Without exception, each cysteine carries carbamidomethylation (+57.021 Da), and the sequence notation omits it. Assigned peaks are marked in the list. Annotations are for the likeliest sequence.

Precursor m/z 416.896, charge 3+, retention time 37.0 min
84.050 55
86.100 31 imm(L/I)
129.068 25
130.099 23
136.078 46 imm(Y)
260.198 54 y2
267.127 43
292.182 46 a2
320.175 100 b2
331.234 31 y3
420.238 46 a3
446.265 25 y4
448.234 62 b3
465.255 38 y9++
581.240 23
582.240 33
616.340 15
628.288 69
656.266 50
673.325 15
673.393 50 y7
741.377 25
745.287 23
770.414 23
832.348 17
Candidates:
* RYQQGGIDALK, firm
Modified residues: none; Molecular formula: C54H89N17O17; Share of listed intensity explained: 55%; Bond coverage: 6 of 10; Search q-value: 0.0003; Observed mass: 1247.666 Da

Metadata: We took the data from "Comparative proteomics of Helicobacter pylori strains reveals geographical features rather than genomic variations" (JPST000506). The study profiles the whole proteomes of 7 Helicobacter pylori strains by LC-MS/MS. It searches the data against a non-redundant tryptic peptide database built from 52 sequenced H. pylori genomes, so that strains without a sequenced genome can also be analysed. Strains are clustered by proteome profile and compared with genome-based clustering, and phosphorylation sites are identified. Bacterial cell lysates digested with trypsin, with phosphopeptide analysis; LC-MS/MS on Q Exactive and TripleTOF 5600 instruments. Digestion of the proteins employed trypsin.